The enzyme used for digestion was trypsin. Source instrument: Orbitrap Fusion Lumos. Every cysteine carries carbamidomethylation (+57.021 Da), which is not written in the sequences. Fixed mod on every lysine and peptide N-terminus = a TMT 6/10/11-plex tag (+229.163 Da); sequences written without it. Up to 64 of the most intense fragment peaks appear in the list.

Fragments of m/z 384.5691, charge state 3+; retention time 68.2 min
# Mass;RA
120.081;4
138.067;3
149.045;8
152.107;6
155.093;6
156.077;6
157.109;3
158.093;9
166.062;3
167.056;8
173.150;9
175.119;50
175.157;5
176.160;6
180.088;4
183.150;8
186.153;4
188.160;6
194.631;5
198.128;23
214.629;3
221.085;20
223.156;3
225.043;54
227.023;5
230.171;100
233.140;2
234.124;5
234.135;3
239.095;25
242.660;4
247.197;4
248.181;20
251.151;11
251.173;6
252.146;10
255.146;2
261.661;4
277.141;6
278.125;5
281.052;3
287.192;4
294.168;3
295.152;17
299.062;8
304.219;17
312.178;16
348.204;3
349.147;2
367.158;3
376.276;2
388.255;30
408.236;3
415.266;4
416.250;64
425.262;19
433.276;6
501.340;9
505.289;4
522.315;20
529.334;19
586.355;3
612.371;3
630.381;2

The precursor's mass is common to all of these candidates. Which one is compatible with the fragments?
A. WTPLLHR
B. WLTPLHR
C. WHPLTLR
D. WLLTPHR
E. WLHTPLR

Selected: B, WLTPLHR. b and y ions that find a matching peak: 4 for A, 8 for B, 2 for C, 4 for D and 3 for E.

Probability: 99%
Assigned peaks: cleaved tag 230.171, b1 416.250, y1 175.119, a1 388.255, y4 522.315, b2 529.334, y3 425.262, y2-17 295.152, y2 312.178, a2 501.340, y1-17 158.093, y4-17 505.289, y4^2+ 261.661, y3-17 408.236, b3-18 612.371, internal-PLH 348.204, y2-18 294.168, y1-18 157.109, b3 630.381